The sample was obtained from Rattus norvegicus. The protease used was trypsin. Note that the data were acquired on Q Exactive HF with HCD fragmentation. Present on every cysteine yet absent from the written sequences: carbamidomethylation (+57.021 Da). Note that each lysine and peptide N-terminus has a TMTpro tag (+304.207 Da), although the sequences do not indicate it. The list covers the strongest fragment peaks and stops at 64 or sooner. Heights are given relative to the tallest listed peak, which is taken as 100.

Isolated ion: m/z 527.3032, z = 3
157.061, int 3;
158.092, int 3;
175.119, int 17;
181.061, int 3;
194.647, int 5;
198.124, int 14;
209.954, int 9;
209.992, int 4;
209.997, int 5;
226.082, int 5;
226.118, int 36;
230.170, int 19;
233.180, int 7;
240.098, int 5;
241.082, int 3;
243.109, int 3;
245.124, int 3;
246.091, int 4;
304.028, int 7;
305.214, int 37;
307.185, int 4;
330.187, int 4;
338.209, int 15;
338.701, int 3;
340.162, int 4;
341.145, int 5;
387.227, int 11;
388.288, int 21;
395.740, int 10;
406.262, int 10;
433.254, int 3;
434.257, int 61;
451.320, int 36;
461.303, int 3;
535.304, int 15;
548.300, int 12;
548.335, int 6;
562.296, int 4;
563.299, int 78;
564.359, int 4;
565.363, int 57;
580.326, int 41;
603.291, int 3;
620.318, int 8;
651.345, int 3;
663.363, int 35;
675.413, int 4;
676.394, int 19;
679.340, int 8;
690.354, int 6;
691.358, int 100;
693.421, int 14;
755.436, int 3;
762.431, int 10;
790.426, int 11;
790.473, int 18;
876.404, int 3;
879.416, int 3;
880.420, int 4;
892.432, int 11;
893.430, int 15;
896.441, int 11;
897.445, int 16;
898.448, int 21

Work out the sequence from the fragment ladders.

A neutral mass of 1578.888 Da follows from the precursor at m/z 527.3032 with charge 3+.

Here is the y series, read from the C-terminus and starting from water plus a proton (19.018):
y1 451.320: +432.302 = K(+304.21)
y2 565.363: +114.043 = N
y3 693.421: +128.058 = Q
y4 790.473: +97.052 = P
What is left from the last y ion to MH+: 789.42 = residues not identified by this step

For the b series, read from the N-terminus and start from a proton (1.007):
b1 434.257: +433.250 = E with the terminal +304.21
b2 563.299: +129.042 = E
b3 691.358: +128.059 = Q
b4 790.426: +99.068 = V

Sequence matched: EEQVPQNK (theoretical mass 1578.886 Da).

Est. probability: 99%
Fragment annotation: 691.358 (b3), 563.299 (b2), 434.257 (b1), 565.363 (y2), 305.214 (whole tag), 451.320 (y1), 226.118 (PQ internal), 663.363 (a3), 676.394 (y3-17), 790.473 (y4), 535.304 (a2), 198.124 (PQ-28 internal), 693.421 (y3), 790.426 (b4), 387.227 (y4-17^2), 406.262 (a1), 762.431 (a4), 395.740 (y4^2), 548.335 (y2-17), 340.162 (PQN internal), 675.413 (y3-18), 243.109 (QN internal), 338.701 (y3-17^2)